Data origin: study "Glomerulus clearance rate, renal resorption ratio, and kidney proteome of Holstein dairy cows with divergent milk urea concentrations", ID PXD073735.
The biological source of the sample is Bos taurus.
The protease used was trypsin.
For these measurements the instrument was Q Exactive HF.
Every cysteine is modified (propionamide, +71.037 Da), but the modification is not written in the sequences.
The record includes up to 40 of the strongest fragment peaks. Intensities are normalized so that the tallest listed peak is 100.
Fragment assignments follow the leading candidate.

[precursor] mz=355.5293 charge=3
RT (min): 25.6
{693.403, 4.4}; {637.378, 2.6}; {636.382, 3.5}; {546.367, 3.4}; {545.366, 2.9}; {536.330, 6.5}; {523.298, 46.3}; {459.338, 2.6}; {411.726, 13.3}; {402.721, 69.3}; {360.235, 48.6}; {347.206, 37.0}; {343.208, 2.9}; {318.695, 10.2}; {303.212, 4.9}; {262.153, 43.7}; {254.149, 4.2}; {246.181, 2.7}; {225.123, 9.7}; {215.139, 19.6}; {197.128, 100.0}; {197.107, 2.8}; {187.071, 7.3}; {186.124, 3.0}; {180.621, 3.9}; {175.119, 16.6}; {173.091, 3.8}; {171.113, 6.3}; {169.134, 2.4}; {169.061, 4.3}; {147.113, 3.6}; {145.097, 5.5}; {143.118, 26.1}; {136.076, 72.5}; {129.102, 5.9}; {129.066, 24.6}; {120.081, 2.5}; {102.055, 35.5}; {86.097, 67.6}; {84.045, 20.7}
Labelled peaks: 175.119 = y1 +R | 303.212 = y2 +K | 360.235 = y3 +G | 180.621 = y3++ | 523.298 = y4 +Y | 262.153 = y4++ | 636.382 = y5 +L | 318.695 = y5++ | 693.403 = y6 +G | 347.206 = y6++ | 411.726 = y7++ +E | 343.208 = y3-NH3 | 402.721 = y7-H2O++ | 225.123 = b2-H2O | 102.055 = a1 | 215.139 = a2 | 143.118 = internal GL-CO | 169.061 = internal EG-H2O | 171.113 = internal GL | 186.124 = internal GK | 187.071 = internal EG | 84.045 = Imm-E-H2O | 86.097 = Imm-L/I | 136.076 = Imm-Y
Likeliest peptide: EIEGLYGKR
Estimated confidence: 99%
Calculated mass: 1063.5662 Da | Intensity explained: 77% | Bonds covered: 7 of 8 | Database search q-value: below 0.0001 | Neutral mass: 1063.566 Da | Residues whose order the peaks leave open: E1-I2